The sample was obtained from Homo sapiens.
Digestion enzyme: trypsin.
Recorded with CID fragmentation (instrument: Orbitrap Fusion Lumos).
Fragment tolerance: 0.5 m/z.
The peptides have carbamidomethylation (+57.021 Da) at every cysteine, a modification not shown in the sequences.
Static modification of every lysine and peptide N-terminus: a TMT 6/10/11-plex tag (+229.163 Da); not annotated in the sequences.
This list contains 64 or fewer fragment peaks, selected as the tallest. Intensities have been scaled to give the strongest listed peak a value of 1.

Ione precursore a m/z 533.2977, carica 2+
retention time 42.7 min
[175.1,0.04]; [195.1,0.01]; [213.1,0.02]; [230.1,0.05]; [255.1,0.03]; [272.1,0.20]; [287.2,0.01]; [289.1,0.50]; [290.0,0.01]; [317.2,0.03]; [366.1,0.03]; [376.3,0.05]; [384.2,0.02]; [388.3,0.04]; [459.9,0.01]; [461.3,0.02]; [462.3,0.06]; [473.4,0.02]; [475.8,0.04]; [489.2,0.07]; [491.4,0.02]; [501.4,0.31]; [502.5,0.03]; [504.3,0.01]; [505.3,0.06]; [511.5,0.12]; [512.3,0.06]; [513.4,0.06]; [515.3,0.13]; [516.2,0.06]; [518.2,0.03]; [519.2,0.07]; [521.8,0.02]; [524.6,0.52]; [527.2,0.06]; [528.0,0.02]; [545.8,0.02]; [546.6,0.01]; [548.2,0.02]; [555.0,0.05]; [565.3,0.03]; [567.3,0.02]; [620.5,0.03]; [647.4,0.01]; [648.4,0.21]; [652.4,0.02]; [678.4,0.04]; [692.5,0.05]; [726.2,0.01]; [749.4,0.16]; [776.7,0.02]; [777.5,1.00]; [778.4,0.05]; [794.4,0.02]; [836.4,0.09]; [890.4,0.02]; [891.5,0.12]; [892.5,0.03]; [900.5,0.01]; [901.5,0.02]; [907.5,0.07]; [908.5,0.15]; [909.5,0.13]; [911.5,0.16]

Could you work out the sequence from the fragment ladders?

The neutral mass is 1064.581 Da for the 2+ precursor at m/z 533.2977.

In the y series, reading runs from the C-terminus and begins at water plus a proton (19.018):
y1 175.1: +156.1 = R
y2 289.1: +114.0 = N
y4 565.3: +276.2 = a gap, perhaps E + F, or E + M(+15.99), or L/I + Y
y5 678.4: +113.1 = L/I
y6 749.4: +71.0 = A
MH+ - last y ion: 316.2 = S with the terminal +229.16

b series, N-terminal end first, starting from the mass of a proton (1.007):
b1 317.2: +316.2 = S with the terminal +229.16
b2 388.3: +71.1 = A
b3 501.4: +113.1 = L/I
b4 648.4: +147.0 = F
b5 777.5: +129.1 = E
b6 891.5: +114.0 = N
Last b ion to whole peptide (MH+, less water): 156.1 = R

With a calculated mass of 1064.582 Da, SALFENR is the matched peptide. The ladders do not distinguish L from I.

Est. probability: 99%
Matched peaks: 175.1 is y1; 272.1 is y2-NH3; 289.1 is y2; 317.2 is b1; 388.3 is b2; 501.4 is b3; 502.5 is b3 M+1; 524.6 is precursor-H2O^2; 565.3 is y4; 648.4 is b4; 678.4 is y5; 749.4 is y6; 777.5 is b5; 778.4 is b5 M+1; 891.5 is b6; 892.5 is b6 M+1